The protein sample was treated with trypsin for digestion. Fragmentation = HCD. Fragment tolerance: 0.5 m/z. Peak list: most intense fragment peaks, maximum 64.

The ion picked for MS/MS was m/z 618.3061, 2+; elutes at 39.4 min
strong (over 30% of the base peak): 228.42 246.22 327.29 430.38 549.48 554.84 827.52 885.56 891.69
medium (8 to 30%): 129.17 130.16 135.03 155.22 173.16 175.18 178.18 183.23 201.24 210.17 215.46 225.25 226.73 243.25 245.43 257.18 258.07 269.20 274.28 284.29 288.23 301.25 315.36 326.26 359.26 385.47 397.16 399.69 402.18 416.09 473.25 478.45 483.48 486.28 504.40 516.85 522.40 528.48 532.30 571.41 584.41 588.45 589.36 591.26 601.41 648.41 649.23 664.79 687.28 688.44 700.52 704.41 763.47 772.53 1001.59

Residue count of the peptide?
The peptide is 13 residues long.

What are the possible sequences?
SGTVGADVAGM(ox)VR
Estimated confidence: high, 99%

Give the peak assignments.
y1 (175.18), b3 (246.22), y2 (274.28), b4-H2O (327.29), y4 (478.45), y5 (549.48), b7 (588.45), y6 (648.41), y7 (763.47), y9 (891.69)

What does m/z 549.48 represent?
The ion observed at m/z 549.48 is y5. It represents the last 5 residues (AGMVR), charge 1+.